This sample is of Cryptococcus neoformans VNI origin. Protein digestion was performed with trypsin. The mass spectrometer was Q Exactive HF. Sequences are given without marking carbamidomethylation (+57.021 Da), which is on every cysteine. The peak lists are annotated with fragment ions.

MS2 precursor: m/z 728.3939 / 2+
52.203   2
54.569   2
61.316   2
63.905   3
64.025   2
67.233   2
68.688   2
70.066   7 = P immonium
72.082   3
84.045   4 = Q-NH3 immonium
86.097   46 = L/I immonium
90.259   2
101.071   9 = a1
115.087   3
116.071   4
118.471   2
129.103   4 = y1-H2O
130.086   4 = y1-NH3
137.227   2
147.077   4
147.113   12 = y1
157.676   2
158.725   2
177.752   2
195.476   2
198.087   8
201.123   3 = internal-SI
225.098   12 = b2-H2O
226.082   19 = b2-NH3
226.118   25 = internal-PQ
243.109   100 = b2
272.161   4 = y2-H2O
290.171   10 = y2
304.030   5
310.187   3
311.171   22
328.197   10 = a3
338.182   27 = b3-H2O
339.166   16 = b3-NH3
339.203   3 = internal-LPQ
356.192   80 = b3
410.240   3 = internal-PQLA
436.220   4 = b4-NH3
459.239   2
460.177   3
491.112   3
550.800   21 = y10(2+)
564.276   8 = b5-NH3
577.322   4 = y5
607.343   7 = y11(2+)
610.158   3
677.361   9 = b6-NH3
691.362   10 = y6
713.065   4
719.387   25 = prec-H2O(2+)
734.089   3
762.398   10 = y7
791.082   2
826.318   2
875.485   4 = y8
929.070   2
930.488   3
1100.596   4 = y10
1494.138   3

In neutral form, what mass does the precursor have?
1454.773 Da = 2 × (m/z − 1.00728).

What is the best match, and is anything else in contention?
1) QNLPQLANSSIE(+14.02)K: 0.90